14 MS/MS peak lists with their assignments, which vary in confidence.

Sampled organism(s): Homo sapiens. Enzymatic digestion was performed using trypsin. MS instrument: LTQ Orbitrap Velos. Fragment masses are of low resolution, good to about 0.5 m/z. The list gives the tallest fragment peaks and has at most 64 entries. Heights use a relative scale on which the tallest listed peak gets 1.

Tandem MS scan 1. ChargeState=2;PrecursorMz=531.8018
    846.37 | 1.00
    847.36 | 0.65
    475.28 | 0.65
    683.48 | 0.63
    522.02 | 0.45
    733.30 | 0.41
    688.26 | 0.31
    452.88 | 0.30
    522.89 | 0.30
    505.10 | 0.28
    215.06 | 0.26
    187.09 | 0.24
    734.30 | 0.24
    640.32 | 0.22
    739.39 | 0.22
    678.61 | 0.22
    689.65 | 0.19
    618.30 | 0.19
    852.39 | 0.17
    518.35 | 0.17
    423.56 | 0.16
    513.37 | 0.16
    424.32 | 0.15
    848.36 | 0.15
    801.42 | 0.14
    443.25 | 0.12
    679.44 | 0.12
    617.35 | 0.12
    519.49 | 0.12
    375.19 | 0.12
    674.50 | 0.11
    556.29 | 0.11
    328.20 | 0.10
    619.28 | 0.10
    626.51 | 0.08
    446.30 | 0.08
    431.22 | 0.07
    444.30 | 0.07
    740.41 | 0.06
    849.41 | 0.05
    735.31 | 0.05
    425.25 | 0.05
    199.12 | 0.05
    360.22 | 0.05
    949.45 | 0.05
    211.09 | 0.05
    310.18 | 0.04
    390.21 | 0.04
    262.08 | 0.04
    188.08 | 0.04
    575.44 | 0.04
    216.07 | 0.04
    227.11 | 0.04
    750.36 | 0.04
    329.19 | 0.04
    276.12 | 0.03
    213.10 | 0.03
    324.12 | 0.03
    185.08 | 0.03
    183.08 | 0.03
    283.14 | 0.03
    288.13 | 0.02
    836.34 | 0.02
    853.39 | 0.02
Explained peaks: 262.08 y2 +SR, 375.19 y3 +L, 215.06 b2 +TL, 328.20 b3 +I, 688.26 b6 +C[Carbamidomethyl]SI, 801.42 b7 +L, 310.18 b3-H2O, 187.09 a2
Top candidate: TLIC[Carbamidomethyl]SILSR (0.65) or LPLVNSYTR (0.10) or something else (0.25)

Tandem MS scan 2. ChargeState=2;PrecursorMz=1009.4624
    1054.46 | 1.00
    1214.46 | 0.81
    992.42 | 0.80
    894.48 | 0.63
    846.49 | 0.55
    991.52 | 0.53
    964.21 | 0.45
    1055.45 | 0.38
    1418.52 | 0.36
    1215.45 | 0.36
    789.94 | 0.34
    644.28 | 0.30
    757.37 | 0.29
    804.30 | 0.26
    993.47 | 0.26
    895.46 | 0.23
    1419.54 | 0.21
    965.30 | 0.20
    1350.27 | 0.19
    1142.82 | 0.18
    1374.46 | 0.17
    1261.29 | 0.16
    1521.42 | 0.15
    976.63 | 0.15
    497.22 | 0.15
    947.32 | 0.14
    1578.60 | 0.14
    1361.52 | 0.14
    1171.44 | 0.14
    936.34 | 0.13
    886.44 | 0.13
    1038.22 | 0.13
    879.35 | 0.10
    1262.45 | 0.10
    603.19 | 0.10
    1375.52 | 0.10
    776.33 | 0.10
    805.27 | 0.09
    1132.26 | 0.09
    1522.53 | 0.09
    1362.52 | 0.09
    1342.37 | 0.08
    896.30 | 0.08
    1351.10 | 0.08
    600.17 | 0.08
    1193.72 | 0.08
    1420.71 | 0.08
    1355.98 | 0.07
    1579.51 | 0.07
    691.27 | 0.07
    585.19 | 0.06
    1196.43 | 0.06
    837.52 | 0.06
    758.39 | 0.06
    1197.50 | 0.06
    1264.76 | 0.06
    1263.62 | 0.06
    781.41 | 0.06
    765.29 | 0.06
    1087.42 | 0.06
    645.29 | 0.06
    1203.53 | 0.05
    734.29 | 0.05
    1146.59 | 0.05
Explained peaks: 497.22 y4, 644.28 y5 +F, 757.37 y6 +L, 886.44 y7 +E, 1054.46 y9 +PA, 1214.46 y10 +C[Carbamidomethyl], 1361.52 y11 +F, 1418.52 y12 +G, 1578.60 y13 +C[Carbamidomethyl], 789.94 y13(2+), 846.49 y14(2+) +L, 600.17 b4, 804.30 b6 +GF, 964.21 b7 +C[Carbamidomethyl], 1132.26 b9 +PA, 1261.29 b10 +E, 1374.46 b11 +L, 1521.42 b12 +F, 1196.43 y10-H2O, 837.52 y14-H2O(2+), 776.33 a6, 936.34 a7, 645.29 y5 13C, 758.39 y6 13C, 805.27 b6 13C, 965.30 b7 13C, 1055.45 y9 13C, 1215.45 y10 13C, 1262.45 b10 13C, 1362.52 y11 13C, 1375.52 b11 13C, 1419.54 y12 13C, 1522.53 b12 13C, 1579.51 y13 13C
Top candidate: YYLC[Carbamidomethyl]GFC[Carbamidomethyl]PAELFTNTR[Label:13C(6)] (0.99)

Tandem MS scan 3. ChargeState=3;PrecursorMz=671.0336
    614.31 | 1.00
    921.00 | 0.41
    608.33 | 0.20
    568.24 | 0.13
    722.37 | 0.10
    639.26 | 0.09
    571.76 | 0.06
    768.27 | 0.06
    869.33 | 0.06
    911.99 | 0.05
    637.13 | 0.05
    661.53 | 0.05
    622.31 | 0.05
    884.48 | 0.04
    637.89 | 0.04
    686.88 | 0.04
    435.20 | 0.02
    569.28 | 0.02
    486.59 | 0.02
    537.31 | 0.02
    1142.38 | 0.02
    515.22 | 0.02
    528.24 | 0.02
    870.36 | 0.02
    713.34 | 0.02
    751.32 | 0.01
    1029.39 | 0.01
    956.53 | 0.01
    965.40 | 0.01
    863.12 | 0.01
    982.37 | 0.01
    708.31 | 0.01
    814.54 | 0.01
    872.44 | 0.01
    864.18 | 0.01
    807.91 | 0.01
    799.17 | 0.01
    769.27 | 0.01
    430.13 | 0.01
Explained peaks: 568.24 y5, 639.26 y6 +A, 768.27 y7 +E, 869.33 y8 +T, 435.20 y8(2+), 921.00 y16(2+), 614.31 y16(3+), 1029.39 b9, 571.76 b10(2+) +L, 686.88 b12(2+) +TE, 722.37 b13(2+) +A, 884.48 b16(2+) +PLN, 911.99 y16-H2O(2+), 608.33 y16-H2O(3+), 569.28 y5 13C, 769.27 y7 13C, 870.36 y8 13C
Top candidate: VAPDEH[Carbamidomethyl]PILLTEAPLNPK (0.40) or VAPDE[Carbamidomethyl]HPILLTEAPLNPK (0.25) or VAPD[Carbamidomethyl]EHPILLTEAPLNPK (0.10) or something else (0.25)

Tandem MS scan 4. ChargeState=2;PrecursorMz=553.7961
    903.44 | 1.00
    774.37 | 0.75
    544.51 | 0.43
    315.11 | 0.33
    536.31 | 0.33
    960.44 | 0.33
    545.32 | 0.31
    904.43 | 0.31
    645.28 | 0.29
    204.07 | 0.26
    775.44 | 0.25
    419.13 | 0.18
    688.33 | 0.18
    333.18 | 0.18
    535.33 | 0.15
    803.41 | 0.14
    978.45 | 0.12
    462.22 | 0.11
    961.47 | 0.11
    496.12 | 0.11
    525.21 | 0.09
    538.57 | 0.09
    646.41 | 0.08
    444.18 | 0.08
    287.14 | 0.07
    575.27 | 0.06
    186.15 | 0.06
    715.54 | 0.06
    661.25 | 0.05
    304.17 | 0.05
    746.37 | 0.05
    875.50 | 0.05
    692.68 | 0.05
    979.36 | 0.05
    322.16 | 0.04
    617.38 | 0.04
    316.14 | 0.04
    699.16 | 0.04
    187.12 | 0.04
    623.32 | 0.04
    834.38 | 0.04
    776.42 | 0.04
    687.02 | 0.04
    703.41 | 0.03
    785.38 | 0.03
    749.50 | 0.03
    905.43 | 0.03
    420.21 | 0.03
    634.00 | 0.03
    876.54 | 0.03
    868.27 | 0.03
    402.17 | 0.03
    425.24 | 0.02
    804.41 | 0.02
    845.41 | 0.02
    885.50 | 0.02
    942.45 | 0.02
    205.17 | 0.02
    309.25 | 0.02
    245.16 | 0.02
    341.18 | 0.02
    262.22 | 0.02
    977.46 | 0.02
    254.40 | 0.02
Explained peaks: 204.07 y2 +GK, 333.18 y3 +E, 462.22 y4 +E, 575.27 y5 +L, 688.33 y6 +L, 803.41 y7 +D, 304.17 b2 +FR, 419.13 b3 +D, 645.28 b5 +LL, 774.37 b6 +E, 903.44 b7 +E, 960.44 b8 +G, 186.15 y2-H2O, 315.11 y3-H2O, 444.18 y4-H2O, 785.38 y7-H2O, 287.14 b2-NH3, 402.17 b3-NH3, 885.50 b7-H2O, 617.38 a5, 746.37 a6, 544.51 p-H2O(2+), 420.21 b3 13C, 646.41 b5 13C, 775.44 b6 13C, 804.41 y7 13C, 904.43 b7 13C, 961.47 b8 13C
Top candidate: FRDLLEEGK (0.99)

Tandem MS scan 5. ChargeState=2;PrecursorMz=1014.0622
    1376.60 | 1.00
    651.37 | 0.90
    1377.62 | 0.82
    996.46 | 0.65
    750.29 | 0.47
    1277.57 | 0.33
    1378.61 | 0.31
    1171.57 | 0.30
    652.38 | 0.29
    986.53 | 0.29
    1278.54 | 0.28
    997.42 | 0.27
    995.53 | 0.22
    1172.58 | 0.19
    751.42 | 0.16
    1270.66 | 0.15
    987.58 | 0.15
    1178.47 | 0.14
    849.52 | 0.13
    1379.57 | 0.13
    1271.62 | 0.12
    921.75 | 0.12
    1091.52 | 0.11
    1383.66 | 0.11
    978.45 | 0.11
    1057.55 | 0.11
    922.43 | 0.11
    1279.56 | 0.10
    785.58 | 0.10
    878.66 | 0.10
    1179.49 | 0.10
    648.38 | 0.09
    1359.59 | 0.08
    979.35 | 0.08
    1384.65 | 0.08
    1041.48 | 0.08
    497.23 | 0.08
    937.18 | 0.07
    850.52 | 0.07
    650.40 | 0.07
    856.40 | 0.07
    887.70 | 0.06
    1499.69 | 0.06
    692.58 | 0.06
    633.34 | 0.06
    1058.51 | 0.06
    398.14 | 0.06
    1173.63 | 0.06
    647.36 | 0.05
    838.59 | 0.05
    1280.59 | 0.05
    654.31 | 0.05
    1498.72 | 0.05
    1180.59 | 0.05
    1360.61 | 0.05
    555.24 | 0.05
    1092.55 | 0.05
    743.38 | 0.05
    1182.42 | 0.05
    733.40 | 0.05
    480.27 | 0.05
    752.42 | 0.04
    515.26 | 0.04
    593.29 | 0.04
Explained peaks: 497.23 y5, 651.37 y7 +PG, 750.29 y8 +V, 849.52 y9 +V, 986.53 y10 +H, 1057.55 y11 +A, 1171.57 y12 +N, 1270.66 y13 +V, 1383.66 y14 +L, 1498.72 y15 +D, 785.58 y16(2+) +A, 922.43 y18(2+) +SW, 856.40 b8, 1041.48 b10 +NA, 1178.47 b11 +H, 1277.57 b12 +V, 1376.60 b13 +V, 480.27 y5-NH3, 633.34 y7-H2O, 733.40 y8-NH3, 1359.59 b13-NH3, 878.66 y17(2+) or b18-H2O(2+), 652.38 y7 13C, 751.42 y8 13C, 850.52 y9 13C, 987.58 y10 13C, 1058.51 y11 13C, 1172.58 y12 13C, 1179.49 b11 13C, 1271.62 y13 13C, 1278.54 b12 13C, 1360.61 b13-NH3 13C, 1377.62 b13 13C, 1384.65 y14 13C
Top candidate: IASWADLVNAHVVPGSGVVK[Label:13C(6)15N(2)] (0.99)

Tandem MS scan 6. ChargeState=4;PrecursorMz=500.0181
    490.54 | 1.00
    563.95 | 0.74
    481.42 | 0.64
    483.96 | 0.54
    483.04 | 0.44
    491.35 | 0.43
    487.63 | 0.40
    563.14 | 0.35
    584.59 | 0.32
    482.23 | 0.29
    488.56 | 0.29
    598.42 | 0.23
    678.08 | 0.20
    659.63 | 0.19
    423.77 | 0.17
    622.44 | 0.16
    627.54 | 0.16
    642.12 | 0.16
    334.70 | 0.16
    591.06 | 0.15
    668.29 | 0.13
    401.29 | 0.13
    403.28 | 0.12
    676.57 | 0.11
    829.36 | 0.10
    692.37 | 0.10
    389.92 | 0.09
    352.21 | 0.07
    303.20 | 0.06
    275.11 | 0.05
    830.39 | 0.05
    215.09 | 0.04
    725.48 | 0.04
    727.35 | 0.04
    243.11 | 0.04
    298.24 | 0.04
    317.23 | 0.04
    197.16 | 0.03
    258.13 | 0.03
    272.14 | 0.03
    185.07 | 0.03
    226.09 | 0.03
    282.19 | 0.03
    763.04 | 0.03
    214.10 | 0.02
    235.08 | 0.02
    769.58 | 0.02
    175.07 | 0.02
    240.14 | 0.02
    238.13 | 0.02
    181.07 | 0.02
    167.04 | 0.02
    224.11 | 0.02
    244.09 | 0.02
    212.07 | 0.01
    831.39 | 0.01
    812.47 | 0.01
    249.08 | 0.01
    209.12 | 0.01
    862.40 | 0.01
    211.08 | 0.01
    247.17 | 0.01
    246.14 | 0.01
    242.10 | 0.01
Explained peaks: 303.20 y2 +KR, 487.63 y8(2+), 272.14 b3 +ATV
Top candidate: ATVPLQSNVIEAAPDM[Carbamidomethyl]KR (0.20) or ATVPLQSNVIEAAPDMK[Carbamidomethyl]R (0.10) or ATVPLQSNVIE[Carbamidomethyl]AAPDMKR (0.05) or something else (0.65)

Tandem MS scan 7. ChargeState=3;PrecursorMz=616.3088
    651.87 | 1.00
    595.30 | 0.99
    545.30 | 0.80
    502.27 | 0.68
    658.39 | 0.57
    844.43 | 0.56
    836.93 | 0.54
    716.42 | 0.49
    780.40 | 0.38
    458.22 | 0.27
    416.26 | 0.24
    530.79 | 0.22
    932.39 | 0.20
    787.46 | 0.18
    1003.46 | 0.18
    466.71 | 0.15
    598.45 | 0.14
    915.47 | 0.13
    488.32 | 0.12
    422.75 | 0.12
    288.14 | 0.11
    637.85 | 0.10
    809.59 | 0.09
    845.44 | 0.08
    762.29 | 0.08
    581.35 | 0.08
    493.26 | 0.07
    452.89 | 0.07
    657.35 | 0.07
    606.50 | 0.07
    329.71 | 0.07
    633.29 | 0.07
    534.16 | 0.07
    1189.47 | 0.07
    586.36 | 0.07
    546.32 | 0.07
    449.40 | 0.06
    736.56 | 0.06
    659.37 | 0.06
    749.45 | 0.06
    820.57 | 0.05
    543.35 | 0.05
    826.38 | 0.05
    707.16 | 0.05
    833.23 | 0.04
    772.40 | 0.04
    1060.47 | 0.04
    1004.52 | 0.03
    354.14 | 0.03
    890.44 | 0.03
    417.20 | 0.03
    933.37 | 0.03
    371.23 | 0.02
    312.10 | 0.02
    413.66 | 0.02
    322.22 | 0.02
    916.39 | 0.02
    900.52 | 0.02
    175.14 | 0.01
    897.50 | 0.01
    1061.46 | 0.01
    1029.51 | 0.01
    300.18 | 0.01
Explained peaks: 175.14 y1 +R, 288.14 y2 +L, 416.26 y3 +K, 545.30 y4 +E, 658.39 y5 +L, 329.71 y5(2+), 772.40 y6 +N, 422.75 y7(2+) +A, 1189.47 b9, 651.87 b10(2+) +L, 716.42 b11(2+) +E, 780.40 b12(2+) +K, 836.93 b13(2+) +L, 890.44 b6-NH3, 595.30 b9(2+) or y10(2+), 417.20 y3 13C, 546.32 y4 13C
Top candidate: NYW[Dioxidation]YFTPANLEKLR (0.85) or SLSQQLDC[Carbamidomethyl]PAGKAAGTSR (0.05)

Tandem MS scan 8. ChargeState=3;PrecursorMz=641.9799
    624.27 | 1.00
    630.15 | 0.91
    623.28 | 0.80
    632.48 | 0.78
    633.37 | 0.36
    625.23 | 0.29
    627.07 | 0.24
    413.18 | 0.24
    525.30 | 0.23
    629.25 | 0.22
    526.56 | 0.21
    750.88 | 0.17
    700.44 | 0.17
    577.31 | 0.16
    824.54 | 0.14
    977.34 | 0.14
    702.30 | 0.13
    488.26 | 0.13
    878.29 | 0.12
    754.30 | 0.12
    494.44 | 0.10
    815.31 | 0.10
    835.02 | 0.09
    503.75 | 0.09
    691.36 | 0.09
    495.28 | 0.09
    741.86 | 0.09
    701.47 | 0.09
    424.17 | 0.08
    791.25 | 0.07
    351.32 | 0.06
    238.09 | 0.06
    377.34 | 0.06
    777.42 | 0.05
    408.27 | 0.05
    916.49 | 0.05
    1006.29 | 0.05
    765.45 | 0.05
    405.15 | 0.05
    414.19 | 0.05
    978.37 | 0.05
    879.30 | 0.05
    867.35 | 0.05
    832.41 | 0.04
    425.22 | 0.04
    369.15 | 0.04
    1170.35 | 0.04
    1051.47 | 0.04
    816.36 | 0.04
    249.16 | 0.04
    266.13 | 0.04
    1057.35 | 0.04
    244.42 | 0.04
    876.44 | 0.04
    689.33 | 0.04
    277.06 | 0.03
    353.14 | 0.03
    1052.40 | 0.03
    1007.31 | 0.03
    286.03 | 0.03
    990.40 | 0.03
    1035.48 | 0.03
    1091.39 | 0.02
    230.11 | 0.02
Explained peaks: 238.09 y2 +GR[Label:13C(6)], 353.14 y3 +D, 424.17 y4 +A, 525.30 y5 +T, 754.30 y7 +TQ, 876.44 y15(2+), 405.15 b7(2+), 1057.35 b9 +FT, 700.44 b12(2+) +LTQ, 750.88 b13(2+) +T, 791.25 b7-H2O, 691.36 b12-H2O(2+), 741.86 b13-H2O(2+), 835.02 b15-H2O(2+)
Top candidate: ATQQQHDFTLTQTADGR[Label:13C(6)] (0.99)

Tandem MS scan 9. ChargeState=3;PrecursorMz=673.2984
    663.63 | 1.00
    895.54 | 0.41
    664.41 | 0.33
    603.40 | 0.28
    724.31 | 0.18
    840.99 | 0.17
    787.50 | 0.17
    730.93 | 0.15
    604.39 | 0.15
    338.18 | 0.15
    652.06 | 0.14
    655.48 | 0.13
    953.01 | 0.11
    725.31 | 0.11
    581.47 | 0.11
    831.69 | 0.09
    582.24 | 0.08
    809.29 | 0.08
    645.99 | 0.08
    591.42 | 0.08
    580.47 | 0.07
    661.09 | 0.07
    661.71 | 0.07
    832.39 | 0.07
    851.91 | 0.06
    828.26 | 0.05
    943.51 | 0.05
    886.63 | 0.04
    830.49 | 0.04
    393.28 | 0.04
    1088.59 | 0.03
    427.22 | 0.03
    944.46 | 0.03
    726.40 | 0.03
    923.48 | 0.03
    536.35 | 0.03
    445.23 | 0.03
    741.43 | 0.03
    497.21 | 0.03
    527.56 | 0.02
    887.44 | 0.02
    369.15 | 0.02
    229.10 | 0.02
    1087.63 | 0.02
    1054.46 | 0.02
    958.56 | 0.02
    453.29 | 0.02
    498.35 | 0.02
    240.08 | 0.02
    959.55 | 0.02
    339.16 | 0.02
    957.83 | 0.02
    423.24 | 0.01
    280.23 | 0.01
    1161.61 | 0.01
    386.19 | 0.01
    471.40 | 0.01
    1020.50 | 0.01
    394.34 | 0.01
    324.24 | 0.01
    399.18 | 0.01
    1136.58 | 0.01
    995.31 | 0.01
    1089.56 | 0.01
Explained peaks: 338.18 y2 +YR, 1087.63 y8, 730.93 y11(2+) +KNM, 787.50 y12(2+) +L, 851.91 y13(2+) +E, 895.54 y14(2+) +S, 953.01 y15(2+) +D, 229.10 b2 +LD, 445.23 b4 +SE, 840.99 b14(2+), 427.22 b4-H2O
Top candidate: LDSELKNMQDM[Dioxidation]VEDYR (0.75) or LDSELKNM[Dioxidation]QDMVEDYR (0.10) or something else (0.15)

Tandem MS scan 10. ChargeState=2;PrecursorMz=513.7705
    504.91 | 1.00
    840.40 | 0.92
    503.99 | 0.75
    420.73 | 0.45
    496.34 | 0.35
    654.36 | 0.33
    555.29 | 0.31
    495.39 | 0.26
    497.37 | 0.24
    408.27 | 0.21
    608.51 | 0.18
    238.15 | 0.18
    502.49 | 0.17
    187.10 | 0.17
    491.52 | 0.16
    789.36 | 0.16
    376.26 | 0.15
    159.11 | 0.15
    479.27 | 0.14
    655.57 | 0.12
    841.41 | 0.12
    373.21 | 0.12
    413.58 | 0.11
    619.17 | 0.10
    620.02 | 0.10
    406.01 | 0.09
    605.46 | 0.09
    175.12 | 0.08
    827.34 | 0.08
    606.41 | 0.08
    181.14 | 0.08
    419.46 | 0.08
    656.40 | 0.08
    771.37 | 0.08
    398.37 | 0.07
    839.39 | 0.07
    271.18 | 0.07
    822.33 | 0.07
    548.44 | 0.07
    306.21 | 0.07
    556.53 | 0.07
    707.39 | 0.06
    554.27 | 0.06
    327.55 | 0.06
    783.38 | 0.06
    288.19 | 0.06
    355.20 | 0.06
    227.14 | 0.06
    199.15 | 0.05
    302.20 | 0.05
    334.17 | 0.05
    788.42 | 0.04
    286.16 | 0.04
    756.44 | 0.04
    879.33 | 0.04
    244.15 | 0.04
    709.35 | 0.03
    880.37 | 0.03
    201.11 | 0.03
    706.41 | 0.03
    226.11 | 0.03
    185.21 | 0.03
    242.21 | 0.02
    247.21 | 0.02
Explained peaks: 181.14 y1 +R[Label:13C(6)], 238.15 y2 +G, 408.27 y4 +GI, 555.29 y5 +M[Oxidation], 654.36 y6 +V, 783.38 y7 +E, 840.40 y8 +G, 420.73 y8(2+), 187.10 b2 +SV, 244.15 b3 +G, 373.21 b4 +E, 619.17 b6 +VM[Oxidation], 789.36 b8 +GI, 334.17 y3-NH3, 822.33 y8-H2O, 226.11 b3-H2O, 355.20 b4-H2O, 771.37 b8-H2O, 159.11 a2, 504.91 p-H2O(2+), 841.41 y8 13C
Top candidate: SVGEVM[Oxidation]GIGR[Label:13C(6)] (0.99)

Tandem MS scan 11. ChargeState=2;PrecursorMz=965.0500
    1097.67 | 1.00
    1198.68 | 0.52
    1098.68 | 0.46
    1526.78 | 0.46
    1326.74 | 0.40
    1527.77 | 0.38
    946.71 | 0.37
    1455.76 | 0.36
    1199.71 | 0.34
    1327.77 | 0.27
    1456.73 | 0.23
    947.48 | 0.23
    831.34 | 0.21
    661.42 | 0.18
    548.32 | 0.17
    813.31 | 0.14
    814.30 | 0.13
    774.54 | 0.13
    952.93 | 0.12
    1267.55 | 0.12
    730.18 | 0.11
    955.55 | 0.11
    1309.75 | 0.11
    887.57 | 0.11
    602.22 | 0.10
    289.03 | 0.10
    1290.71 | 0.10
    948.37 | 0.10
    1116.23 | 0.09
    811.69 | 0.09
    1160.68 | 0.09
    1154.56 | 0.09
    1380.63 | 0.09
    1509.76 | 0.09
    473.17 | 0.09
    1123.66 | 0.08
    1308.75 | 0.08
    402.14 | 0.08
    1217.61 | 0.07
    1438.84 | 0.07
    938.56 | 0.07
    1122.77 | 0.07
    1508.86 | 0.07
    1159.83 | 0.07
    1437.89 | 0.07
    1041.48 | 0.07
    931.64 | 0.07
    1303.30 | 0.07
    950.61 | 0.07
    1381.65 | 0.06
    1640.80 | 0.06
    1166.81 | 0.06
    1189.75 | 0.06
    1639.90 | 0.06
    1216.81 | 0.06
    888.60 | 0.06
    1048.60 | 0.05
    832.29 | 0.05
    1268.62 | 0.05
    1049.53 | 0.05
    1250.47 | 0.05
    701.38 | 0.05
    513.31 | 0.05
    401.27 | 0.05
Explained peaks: 401.27 y3 +LLR, 548.32 y4 +F, 661.42 y5 +L, 774.54 y6 +L, 887.57 y7 +L, 1097.67 y9 +PI, 1198.68 y10 +T, 1326.74 y11 +Q, 1455.76 y12 +E, 1526.78 y13 +A, 1639.90 y14 +I, 289.03 b3 +C[Carbamidomethyl]GA, 402.14 b4 +I, 473.17 b5 +A, 602.22 b6 +E, 730.18 b7 +Q, 831.34 b8 +T, 1041.48 b10 +PI, 1154.56 b11 +L, 1267.55 b12 +L, 1380.63 b13 +L, 1640.80 b15 +FL, 1308.75 y11-H2O, 1309.75 y11-NH3, 1437.89 y12-H2O, 1438.84 y12-NH3, 1508.86 y13-H2O, 811.69 y14-H2O(2+), 813.31 b8-H2O, 1250.47 b12-NH3, 1509.76 b14-H2O, 955.55 p-H2O(2+), 832.29 b8 13C, 888.60 y7 13C, 1098.68 y9 13C, 1199.71 y10 13C, 1268.62 b12 13C, 1327.77 y11 13C, 1381.65 b13 13C, 1456.73 y12 13C
Top candidate: C[Carbamidomethyl]GAIAEQTPILLLFLLR with an M+1 precursor (0.90)

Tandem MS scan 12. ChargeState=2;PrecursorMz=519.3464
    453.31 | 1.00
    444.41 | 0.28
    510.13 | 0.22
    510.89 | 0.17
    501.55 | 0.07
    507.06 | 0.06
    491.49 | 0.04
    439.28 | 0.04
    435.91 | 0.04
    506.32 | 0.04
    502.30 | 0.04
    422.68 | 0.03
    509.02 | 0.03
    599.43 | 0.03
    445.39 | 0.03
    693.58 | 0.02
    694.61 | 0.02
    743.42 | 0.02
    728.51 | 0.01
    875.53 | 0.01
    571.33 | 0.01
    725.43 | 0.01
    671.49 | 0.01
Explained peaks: 599.43 y5, 439.28 b3 +R[Label:13C(6)]FE, 571.33 b4 +K[Label:2H(4)], 725.43 b6 +PG, 444.41 b7(2+) +R[Label:13C(6)], 510.13 p-H2O(2+)
Top candidate: R[Label:13C(6)]FEK[Label:2H(4)]PGR[Label:13C(6)]K[Label:2H(4)] (0.99)

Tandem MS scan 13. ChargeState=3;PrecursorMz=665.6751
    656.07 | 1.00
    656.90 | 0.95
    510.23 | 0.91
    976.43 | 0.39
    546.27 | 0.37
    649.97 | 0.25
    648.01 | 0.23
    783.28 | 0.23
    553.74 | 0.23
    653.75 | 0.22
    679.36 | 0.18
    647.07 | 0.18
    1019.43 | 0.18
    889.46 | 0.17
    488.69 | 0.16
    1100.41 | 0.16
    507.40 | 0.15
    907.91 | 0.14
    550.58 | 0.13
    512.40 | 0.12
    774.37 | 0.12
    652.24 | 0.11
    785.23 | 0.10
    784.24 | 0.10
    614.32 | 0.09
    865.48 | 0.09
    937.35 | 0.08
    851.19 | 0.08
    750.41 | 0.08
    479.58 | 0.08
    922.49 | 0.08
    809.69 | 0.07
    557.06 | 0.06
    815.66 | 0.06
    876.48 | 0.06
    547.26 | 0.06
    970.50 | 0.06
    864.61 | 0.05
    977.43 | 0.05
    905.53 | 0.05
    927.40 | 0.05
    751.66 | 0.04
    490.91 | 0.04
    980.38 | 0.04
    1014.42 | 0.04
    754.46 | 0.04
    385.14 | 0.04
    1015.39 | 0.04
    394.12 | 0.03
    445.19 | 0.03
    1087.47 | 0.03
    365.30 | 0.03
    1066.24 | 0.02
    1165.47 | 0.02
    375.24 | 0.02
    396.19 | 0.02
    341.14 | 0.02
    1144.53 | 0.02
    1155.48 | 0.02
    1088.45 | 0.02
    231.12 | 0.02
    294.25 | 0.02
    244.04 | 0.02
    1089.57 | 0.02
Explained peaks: 294.25 y2 +IR[Label:13C(6)], 365.30 y3 +A, 679.36 y6 +GEQ, 750.41 y7 +A, 865.48 y8 +D, 922.49 y9 +G, 1019.43 y10 +P, 510.23 y10(2+), 553.74 y11(2+) +S, 876.48 y17(2+), 647.07 y18(3+) +W, 244.04 b2 +GW, 889.46 b8, 445.19 b8(2+), 976.43 b9 +S, 488.69 b9(2+), 851.19 b17(2+), 907.91 b18(2+) +I, 614.32 b12-H2O(2+), 649.97 b13-H2O(2+), 977.43 b9 13C
Top candidate: GWLR[Label:13C(6)]DPSASPGDAGEQAIR[Label:13C(6)] (0.99)

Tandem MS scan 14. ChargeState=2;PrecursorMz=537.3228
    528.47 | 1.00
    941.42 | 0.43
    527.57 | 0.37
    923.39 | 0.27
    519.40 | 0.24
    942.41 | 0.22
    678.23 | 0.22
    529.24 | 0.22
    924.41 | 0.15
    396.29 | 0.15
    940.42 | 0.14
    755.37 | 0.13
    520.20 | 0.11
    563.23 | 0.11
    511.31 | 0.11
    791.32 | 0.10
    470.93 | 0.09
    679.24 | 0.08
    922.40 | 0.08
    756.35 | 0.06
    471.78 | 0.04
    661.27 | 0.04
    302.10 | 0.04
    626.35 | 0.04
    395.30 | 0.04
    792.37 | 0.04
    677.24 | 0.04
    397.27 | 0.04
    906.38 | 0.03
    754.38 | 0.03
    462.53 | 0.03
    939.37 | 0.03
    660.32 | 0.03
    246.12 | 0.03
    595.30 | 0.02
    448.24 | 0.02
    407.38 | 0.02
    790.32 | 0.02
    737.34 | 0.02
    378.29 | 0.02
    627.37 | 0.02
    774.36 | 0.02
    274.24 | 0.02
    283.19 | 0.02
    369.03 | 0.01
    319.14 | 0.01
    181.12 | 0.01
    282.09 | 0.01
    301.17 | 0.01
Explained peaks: 283.19 y2 +K[Label:2H(4)]K[Label:2H(4)], 396.29 y3 +L, 511.31 y4 +D, 626.35 y5 +D, 755.37 y6 +E, 941.42 y7 +W, 319.14 b2 +K[Label:2H(4)]W, 448.24 b3 +E, 563.23 b4 +D, 678.23 b5 +D, 791.32 b6 +L, 923.39 b7 +K[Label:2H(4)], 378.29 y3-H2O, 737.34 y6-H2O, 301.17 b2-H2O, 302.10 b2-NH3, 660.32 b5-H2O, 661.27 b5-NH3, 906.38 b7-NH3, 528.47 p-H2O(2+), 397.27 y3 13C, 627.37 y5 13C, 679.24 b5 13C, 756.35 y6 13C, 792.37 b6 13C, 942.41 y7 13C
Top candidate: K[Label:2H(4)]WEDDLK[Label:2H(4)]K[Label:2H(4)] (0.99)